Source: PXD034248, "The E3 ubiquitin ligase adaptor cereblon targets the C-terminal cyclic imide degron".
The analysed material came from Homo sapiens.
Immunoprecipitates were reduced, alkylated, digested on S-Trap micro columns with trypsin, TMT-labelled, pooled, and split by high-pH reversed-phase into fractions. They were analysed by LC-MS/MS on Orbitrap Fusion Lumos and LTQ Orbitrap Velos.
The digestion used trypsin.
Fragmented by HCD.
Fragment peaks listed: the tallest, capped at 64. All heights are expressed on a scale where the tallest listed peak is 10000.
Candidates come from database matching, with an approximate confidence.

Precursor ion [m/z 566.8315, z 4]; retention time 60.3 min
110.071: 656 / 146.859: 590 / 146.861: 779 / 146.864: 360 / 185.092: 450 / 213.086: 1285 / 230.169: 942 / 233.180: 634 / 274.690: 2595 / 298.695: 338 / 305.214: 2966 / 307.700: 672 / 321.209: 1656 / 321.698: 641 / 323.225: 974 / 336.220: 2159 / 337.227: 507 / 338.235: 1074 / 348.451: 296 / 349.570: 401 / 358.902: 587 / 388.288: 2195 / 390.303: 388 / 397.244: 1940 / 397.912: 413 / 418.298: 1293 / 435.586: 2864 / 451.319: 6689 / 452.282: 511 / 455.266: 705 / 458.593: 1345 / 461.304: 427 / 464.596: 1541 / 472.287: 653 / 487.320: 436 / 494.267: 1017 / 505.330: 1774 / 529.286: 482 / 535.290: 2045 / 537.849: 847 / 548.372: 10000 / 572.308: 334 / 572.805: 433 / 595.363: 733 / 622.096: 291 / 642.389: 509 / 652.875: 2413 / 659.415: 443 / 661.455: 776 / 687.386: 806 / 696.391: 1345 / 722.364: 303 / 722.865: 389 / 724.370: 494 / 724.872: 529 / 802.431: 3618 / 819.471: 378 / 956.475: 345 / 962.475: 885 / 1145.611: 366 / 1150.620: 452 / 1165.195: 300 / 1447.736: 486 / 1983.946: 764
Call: [TMTpro]-LSHK[TMTpro]DDSPDLPK[TMTpro] 99%
Modifications: a TMTpro tag on the N-terminus, a TMTpro tag on K4 and a TMTpro tag on K12; Monoisotopic mass: 2263.2994 Da; Precursor error: -1.1 ppm; Intensity explained: 65%; Bonds covered: 10 of 11; Protein match: Albumin (ALB, P02769); Protein's organism: Bos taurus; Peptide ends: one end was not made by the enzyme; Order not shown by the fragments: P8-D9
Fragment assignments: imm. H = 110.071, internal SP = 185.092, internal PD = 213.086, y(2)^2+ = 274.690, tag ion = 305.214, b(3)^2+ = 321.698, b(4)^3+ = 358.902, a(1) = 390.303, b(5)^3+ = 397.244, b(1) = 418.298, b(6)^3+ = 435.586, y(1) = 451.319, b(7)^3+ = 464.596, b(2)-H2O = 487.320, b(2) = 505.330, b(9)^3+ = 535.290, b(4)^2+ = 537.849, y(2) = 548.372, b(5)^2+ = 595.363, b(3) = 642.389, b(6)^2+ = 652.875, y(3) = 661.455, b(7)-H2O^2+ = 687.386, b(7)^2+ = 696.391, b(9)^2+ = 802.431